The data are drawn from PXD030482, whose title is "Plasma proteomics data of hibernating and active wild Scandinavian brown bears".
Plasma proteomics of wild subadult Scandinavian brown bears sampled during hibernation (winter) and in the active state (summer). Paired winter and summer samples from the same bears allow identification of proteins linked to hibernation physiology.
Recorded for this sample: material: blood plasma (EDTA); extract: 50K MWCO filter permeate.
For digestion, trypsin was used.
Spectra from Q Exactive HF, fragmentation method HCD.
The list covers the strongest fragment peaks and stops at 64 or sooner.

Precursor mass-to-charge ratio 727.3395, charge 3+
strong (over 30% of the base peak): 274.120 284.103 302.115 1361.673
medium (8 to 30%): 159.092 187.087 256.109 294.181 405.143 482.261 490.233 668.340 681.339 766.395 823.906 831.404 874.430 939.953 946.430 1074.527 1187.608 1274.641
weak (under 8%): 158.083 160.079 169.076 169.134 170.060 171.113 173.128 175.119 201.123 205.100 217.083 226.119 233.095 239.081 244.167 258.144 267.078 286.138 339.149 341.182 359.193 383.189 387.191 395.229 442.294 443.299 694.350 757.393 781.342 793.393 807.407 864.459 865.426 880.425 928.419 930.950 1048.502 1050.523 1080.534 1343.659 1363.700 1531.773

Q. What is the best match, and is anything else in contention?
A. DWMTDGISSLKDYWSTFK 99%

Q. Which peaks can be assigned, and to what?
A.
159.09 → Imm-W
171.11 → internal GI
173.13 → internal IS-CO
201.12 → internal IS
205.10 → internal MT-CO
217.08 → internal TD
233.10 → internal MT
258.14 → internal GIS
274.12 → a2
284.10 → b2-H2O
286.14 → internal DGI
294.18 → y2
302.12 → b2
395.23 → y3
405.14 → internal MTDG
482.26 → y4
668.34 → y5
681.34 → y11(2+)
757.39 → y13-H2O(2+)
766.40 → y13(2+)
823.91 → y14(2+)
831.40 → y6
865.43 → y15-H2O(2+)
874.43 → y15(2+)
928.42 → y7-H2O
930.95 → y16-H2O(2+)
939.95 → y16(2+)
946.43 → y7
1074.53 → y8
1187.61 → y9
1274.64 → y10
1343.66 → y11-H2O
1361.67 → y11
1531.77 → y13